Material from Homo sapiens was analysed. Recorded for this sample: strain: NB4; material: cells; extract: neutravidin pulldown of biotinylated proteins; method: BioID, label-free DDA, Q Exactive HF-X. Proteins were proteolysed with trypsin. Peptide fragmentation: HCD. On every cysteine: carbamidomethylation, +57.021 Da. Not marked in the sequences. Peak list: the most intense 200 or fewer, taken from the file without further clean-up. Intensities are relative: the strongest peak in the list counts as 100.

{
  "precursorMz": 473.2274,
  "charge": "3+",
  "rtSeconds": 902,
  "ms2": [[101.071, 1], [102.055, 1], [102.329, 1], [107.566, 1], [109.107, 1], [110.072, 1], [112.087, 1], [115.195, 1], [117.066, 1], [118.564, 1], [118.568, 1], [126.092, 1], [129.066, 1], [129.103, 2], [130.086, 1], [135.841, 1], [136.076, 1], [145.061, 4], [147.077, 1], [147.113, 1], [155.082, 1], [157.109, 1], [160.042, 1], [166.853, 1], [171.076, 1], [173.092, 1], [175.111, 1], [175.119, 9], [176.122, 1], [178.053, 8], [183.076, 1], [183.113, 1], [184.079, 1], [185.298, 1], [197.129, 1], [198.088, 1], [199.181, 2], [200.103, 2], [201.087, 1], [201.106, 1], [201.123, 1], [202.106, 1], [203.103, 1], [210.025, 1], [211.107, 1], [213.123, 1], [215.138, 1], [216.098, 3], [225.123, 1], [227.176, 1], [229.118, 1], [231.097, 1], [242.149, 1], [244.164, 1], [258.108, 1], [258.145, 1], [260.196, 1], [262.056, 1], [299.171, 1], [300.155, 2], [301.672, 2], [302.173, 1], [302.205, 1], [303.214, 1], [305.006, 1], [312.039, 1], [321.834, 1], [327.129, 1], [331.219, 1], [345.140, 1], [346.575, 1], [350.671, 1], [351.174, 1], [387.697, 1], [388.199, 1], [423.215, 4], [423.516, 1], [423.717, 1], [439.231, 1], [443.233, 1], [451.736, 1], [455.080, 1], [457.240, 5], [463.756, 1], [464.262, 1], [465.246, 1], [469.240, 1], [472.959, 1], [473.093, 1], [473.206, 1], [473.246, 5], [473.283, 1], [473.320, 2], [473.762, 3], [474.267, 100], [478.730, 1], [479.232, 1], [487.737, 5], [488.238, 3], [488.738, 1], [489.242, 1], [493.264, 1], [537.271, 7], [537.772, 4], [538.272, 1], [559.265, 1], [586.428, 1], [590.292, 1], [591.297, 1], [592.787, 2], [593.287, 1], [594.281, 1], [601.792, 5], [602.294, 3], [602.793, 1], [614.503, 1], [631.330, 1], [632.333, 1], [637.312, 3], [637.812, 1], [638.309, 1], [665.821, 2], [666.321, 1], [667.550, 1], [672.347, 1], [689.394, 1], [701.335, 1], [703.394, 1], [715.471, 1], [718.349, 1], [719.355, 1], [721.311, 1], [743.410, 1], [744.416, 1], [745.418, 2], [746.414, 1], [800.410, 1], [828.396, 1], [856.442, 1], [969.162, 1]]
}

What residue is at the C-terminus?
R, that is, arginine.

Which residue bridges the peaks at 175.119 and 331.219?
The separation is 156.100, consistent with arginine (R) at residue mass 156.101.

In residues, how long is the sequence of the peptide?
Residues: 14.

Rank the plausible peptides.
SGAEVEAGDAAERR
Conf.: secure

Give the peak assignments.
175.119 y1, 331.219 y2, 301.672 y5++, 387.697 y7++, 423.215 y8++, 487.737 y9++, 537.271 y10++, 601.792 y11++, 637.312 y12++, 665.821 y13++, 145.061 b2, 216.098 b3, 345.140 b4, 157.109 y1-H2O, 443.233 y3-NH3, 350.671 y6-NH3++, 828.396 y8-NH3, 478.730 y9-H2O++, 592.787 y11-H2O++, 198.088 b3-H2O, 327.129 b4-H2O, 117.066 a2, 101.071 int(GA-CO), 129.066 int(GA), 173.092 int(AE-CO), 183.076 int(AE-H2O), 201.087 int(AE), 201.123 int(EV-CO), 211.107 int(EV-H2O), 229.118 int(EV), 258.108 int(GAE), 300.155 int(AEV), 102.055 E immonium, 112.087 R-NH3 immonium, 176.122 y1 isotope, 302.173 y5++ isotope, 351.174 y6-NH3++ isotope, 423.717 y8++ isotope, 479.232 y9-H2O++ isotope, 488.238 y9++ isotope, 488.738 y9++ 2nd isotope, 489.242 y9++ 3rd isotope, 537.772 y10++ isotope, 538.272 y10++ 2nd isotope, 593.287 y11-H2O++ isotope, 602.294 y11++ isotope, 602.793 y11++ 2nd isotope, 637.812 y12++ isotope, 638.309 y12++ 2nd isotope, 666.321 y13++ isotope